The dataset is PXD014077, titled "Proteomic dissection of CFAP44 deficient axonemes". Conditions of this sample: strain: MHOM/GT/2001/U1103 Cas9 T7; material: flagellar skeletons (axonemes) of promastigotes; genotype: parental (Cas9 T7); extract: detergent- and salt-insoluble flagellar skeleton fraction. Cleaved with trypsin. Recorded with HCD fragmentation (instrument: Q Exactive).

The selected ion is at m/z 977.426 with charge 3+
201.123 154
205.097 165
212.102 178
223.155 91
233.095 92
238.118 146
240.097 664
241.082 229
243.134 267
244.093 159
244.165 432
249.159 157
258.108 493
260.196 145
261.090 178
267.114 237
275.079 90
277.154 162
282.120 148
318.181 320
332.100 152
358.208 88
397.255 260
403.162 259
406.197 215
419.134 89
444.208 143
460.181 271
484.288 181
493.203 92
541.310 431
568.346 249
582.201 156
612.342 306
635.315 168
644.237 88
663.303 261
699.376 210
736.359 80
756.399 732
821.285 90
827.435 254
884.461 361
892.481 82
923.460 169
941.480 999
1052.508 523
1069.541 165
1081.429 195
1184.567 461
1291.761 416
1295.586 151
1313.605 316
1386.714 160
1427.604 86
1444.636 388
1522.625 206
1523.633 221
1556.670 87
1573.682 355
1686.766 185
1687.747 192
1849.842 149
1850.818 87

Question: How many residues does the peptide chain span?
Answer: A total of 27 residues.

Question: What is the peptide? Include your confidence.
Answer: EQYGC[+57.0215]NSLEYLEMEDQGGAGSAGSHIK
How sure: near certain, 99%

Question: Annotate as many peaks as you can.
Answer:
* 201.123 = internal SL
* 233.095 = internal EM-CO
* 240.097 = b2-H2O
* 241.082 = b2-NH3
* 243.134 = internal LE
* 244.093 = internal DQ
* 249.159 = internal YL-CO
* 258.108 = b2
* 260.196 = y2
* 261.090 = internal EM
* 275.079 = internal C[+57.0215]N
* 277.154 = internal YL
* 282.120 = internal GSH
* 332.100 = internal GC[+57.0215]N
* 397.255 = y3
* 403.162 = b3-H2O
* 406.197 = internal LEY
* 419.134 = internal GC[+57.0215]NS
* 444.208 = internal NSLE
* 460.181 = b4-H2O
* 484.288 = y4
* 541.310 = y5
* 612.342 = y6
* 699.376 = y7
* 756.399 = y8
* 821.285 = b7-H2O
* 827.435 = y9
* 884.461 = y10
* 923.460 = y11-H2O
* 941.480 = y11
* 1052.508 = y12-NH3
* 1069.541 = y12
* 1081.429 = b9
* 1184.567 = y13
* 1295.586 = y14-H2O
* 1313.605 = y14
* 1427.604 = y15-NH3
* 1444.636 = y15
* 1556.670 = y16-NH3
* 1573.682 = y16
* 1686.766 = y17
* 1849.842 = y18

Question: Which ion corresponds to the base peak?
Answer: Peak at m/z 941.480, assigned y11: the last 11 residues (GGAGSAGSHIK), charge 1+.